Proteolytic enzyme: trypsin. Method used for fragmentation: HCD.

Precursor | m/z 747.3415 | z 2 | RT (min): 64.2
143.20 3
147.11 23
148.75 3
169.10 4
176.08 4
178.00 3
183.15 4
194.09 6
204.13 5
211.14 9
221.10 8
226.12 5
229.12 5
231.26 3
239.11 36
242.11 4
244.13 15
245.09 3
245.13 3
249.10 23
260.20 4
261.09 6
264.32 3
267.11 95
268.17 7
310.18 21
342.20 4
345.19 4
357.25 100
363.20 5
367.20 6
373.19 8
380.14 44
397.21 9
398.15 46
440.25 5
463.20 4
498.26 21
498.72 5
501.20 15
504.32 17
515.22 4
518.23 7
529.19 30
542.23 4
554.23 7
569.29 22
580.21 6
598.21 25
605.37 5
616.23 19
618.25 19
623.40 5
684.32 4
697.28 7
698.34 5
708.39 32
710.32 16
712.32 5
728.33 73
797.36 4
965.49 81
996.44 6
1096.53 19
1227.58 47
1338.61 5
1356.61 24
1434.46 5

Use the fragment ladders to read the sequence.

Since the precursor at m/z 747.3415 has charge 2+, its neutral mass is 1492.668 Da.

We read the y series from the C-terminus, starting from water plus a proton (19.018):
y1 147.11: +128.09 = K
y2 310.18: +163.07 = Y
y4 498.26: +188.08 = a mass that would fit G + M, or S + T
y5 569.29: +71.03 = A
y6 698.34: +129.05 = E
y? 965.49: +267.15 = unidentified residues
y? 1096.53: +131.04 = M
y? 1227.58: +131.05 = M
y? 1356.61: +129.03 = E
MH+ minus the last y ion: 137.07 = H

b ladder (N-terminus first), start = proton (1.007):
b2 267.11: +266.10 = a mass that would fit E + H
b3 398.15: +131.04 = M
b4 529.19: +131.04 = M
b6 697.28: +168.09 = a mass that would fit A + P
b? 996.44: +299.16 = a mass that would fit L/I + W

b 697.28 plus y 698.34 differs from the neutral mass plus two protons by 99.06 = V

Partial sequence: HEMM(168.09 Da)VEA(188.08 Da)YK.

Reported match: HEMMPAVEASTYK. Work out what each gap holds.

The gap of 168.09 is PA, calculated 168.090.
The gap of 188.08 is ST, calculated 188.080.
Calculated mass 1492.669 Da; observed 1492.668 Da.

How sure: 99%
Assignments:
  267.11 b2
  965.49 y9
  1227.58 y11
  398.15 b3
  380.14 b3-H2O
  239.11 a2
  529.19 b4
  1356.61 y12
  147.11 y1
  249.10 b2-H2O
  569.29 y5
  310.18 y2
  498.26 y4
  1096.53 y10
  501.20 a4
  397.21 int. PAVE
  697.28 b6
  268.17 int. PAV
  261.09 int. EM
  996.44 b9
  1338.61 y12-H2O
  698.34 y6
  498.72 b9(2+)
  229.12 int. VE
  542.23 b10(2+)
  463.20 b8(2+)
  169.10 int. PA